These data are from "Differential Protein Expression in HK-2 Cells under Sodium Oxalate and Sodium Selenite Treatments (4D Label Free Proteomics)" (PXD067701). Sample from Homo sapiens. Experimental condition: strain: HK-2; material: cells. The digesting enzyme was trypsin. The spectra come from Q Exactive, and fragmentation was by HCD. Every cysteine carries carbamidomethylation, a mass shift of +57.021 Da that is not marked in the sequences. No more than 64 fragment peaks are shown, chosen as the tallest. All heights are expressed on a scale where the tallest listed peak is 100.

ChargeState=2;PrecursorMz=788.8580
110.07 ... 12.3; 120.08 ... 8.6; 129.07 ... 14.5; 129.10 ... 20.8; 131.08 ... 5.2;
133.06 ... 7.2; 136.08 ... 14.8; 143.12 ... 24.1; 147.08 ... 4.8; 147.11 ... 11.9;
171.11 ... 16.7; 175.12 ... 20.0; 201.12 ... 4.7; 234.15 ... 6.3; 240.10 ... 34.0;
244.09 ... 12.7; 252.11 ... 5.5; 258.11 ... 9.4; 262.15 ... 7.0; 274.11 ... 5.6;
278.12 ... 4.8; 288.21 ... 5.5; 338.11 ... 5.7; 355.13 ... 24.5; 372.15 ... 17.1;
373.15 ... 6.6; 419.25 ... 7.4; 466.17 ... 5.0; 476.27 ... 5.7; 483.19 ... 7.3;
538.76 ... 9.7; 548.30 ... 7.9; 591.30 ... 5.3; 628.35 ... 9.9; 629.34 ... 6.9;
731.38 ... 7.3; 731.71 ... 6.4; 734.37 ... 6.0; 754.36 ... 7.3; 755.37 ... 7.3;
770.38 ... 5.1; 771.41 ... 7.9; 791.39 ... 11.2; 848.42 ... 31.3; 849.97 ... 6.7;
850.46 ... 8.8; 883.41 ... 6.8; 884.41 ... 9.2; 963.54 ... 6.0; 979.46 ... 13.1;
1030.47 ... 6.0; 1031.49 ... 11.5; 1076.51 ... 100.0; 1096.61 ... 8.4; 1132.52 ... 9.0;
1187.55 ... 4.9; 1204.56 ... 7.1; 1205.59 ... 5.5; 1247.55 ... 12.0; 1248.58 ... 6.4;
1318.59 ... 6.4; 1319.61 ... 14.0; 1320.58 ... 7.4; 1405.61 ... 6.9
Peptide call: EQDQPMGGWEMIR (near certain)
Mods: none
Elemental formula: C66H101N19O22S2
Precursor mass error: +13.0 ppm
Bond coverage: 11 of 12
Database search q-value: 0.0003
Neutral mass: 1575.701 Da
Specificity: one end was not made by the enzyme
Fragment annotation: 1076.51 is y9, 240.10 is b2-H2O, 848.42 is y7, 355.13 is b3-H2O, 175.12 is y1, 372.15 is int(QDQ), 1319.61 is y11, 979.46 is y8, 244.09 is int(QD), 791.39 is y6, 538.76 is y9 2+, 258.11 is b2, 548.30 is y4, 419.25 is y3, 483.19 is b4-H2O, 1204.56 is y10, 373.15 is int(GWE), 734.37 is y5, 288.21 is y2, 1187.55 is y10-NH3